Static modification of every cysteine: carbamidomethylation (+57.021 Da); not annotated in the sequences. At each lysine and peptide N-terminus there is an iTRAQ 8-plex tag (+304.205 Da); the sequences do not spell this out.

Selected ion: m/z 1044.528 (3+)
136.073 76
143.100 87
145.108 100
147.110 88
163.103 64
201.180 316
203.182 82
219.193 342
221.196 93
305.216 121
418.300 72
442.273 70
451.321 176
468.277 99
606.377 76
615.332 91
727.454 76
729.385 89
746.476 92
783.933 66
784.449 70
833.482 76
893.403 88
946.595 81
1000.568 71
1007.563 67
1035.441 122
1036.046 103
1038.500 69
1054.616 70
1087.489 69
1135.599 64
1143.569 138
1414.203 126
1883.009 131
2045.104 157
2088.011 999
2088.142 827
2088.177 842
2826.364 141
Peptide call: YFNNEDYEADKYDEYLK [strong, 90%]
Modified residues: only the fixed ones | Share of listed intensity explained: 11% | Bonds covered: 5 of 16 | Neutral mass: 3130.562 Da
Peak assignments: 451.321 = y1; 727.454 = y3; 2045.104 = y11; 468.277 = b1; 729.385 = b3; 1087.489 = b6; 136.073 = imm. Y

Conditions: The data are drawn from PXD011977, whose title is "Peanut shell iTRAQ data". Sample origin: Arachis hypogaea. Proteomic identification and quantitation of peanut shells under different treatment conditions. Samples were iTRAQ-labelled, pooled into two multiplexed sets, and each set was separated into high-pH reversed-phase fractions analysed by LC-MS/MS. Sample details: run type: fraction series; material: shell; extract: high-pH reversed-phase peptide fraction; itraq channels: mixed treatment conditions. Proteins were cut into peptides with trypsin. Data acquired on TripleTOF 5600.